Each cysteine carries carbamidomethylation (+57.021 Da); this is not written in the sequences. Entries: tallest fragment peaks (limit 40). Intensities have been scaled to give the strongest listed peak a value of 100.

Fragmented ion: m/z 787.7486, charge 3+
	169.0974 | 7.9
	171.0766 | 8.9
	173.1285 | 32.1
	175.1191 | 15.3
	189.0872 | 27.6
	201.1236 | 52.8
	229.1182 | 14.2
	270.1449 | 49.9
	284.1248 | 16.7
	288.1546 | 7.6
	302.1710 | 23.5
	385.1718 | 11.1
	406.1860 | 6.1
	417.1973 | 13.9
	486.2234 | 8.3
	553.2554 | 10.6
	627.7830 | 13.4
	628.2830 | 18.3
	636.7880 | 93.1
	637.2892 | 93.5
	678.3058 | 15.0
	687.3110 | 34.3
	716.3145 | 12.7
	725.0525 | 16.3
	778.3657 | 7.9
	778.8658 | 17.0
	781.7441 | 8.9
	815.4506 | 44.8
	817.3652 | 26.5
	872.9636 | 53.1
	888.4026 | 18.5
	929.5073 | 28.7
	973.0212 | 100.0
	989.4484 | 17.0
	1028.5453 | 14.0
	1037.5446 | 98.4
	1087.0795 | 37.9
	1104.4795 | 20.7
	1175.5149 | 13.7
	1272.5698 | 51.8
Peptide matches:
  STVESLDGQTLREEALETVKR | strong
Modifications: none; Chemical formula: C98H169N29O38; Matched intensity: 54%; Bonds covered: 7 of 20; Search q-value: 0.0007; Protein match: Eukaryotic translation initiation factor 3 subunit A (WBGene00278182, A0A8R1UWG4); Position in protein: 539-559; Taxon: Pristionchus pacificus; Precursor neutral mass: 2360.224 Da
Explained peaks: b(2)-H2O 171.0766, internal-TV-CO 173.1285, y(1) 175.1191, b(2) 189.0872, internal-TV 201.1236, internal-VE 229.1182, b(3)-H2O 270.1449, b(3) 288.1546, b(4) 417.1973, b(5)-H2O 486.2234, y(19)+++ 725.0525, precursor-H2O+++ 781.7441, y(14)++ 815.4506, y(15)++ 872.9636, y(16)++ 929.5073, y(17)++ 973.0212, y(18)-H2O++ 1028.5453, y(18)++ 1037.5446, y(19)++ 1087.0795

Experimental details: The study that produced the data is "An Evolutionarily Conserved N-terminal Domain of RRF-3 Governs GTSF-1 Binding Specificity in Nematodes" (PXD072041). The study's record names Caenorhabditis briggsae and Pristionchus pacificus. The sample: material: whole animals (gravid adults); genotype: wild type; treatment: IgG control (rabbit IgG); time: adult; extract: immunoprecipitation. Enzyme: trypsin. Spectra were recorded on Q Exactive Plus using HCD fragmentation.